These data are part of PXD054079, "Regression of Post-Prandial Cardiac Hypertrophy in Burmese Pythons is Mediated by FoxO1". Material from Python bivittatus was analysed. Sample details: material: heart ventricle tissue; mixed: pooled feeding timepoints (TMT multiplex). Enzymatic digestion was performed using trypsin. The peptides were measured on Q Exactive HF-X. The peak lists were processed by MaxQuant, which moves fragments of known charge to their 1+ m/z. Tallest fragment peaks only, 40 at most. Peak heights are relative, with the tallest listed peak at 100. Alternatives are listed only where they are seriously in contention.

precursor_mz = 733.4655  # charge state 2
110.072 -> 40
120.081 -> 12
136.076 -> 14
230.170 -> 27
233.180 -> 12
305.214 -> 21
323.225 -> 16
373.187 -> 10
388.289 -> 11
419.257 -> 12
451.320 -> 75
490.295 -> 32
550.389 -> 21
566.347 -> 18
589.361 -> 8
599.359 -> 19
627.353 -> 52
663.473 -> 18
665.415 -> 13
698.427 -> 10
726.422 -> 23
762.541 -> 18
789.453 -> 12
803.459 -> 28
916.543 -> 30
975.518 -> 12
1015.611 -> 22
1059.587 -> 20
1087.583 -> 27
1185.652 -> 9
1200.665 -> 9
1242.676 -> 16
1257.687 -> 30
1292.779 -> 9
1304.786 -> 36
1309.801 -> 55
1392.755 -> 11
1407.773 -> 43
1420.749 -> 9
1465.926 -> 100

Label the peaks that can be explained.
1465.926: p, 451.320: y1, 916.543: b6, 803.459: b5, 1015.611: b7, 550.389: y2, 305.214: intact tag, 663.473: y3, 762.541: y4, 419.257: b1, 589.361: b3

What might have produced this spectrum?
[TMTpro]-NGLDVLVK[TMTpro] [firm, 99%]

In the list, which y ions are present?
y1, y2, y3 and y4.

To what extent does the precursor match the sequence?
Taking 733.4653 as the calculated m/z, the error equals +0.2 ppm.

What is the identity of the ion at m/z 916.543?
m/z 916.543 is b6: the first 6 residues (NGLDVL), charge 1+.

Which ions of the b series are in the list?
b1, b3, b5, b6 and b7.